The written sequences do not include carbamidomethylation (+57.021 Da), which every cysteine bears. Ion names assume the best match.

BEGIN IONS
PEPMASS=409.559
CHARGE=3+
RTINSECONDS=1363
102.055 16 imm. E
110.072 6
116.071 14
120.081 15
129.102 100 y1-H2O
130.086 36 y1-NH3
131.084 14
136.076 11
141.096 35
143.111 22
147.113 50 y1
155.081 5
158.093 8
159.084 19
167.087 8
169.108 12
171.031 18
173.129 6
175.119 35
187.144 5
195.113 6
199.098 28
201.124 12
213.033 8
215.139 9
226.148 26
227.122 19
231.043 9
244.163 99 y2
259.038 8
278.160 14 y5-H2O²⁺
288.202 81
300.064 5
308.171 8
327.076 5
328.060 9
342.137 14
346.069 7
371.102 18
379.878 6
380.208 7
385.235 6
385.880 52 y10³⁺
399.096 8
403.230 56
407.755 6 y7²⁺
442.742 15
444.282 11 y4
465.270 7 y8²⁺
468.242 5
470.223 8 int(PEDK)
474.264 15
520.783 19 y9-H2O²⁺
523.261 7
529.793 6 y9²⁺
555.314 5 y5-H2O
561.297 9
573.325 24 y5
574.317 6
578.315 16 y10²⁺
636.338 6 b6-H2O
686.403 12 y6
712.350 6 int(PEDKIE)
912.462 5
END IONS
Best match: APEDKIESLPK
Est. probability: 99%
Competing matches: n/a
Chemical formula: C54H91N13O19; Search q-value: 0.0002; Protein match: Very large A-kinase anchor protein (CRYBG3, Q68DQ2); Protein positions: 547-557; Measured neutral mass: 1225.655 Da

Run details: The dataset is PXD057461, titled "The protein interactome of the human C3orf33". Organism of origin: Homo sapiens. Sample conditions: strain: U2OS; material: cells; genotype: stable expression of 3xFlag-tagged C3orf33; treatment: anti-Flag affinity purification; medium: DMEM high glucose with 10% FBS; extract: anti-Flag bead eluate (3xFlag peptide competition). Enzyme: trypsin. Mass spectrometer: Q Exactive.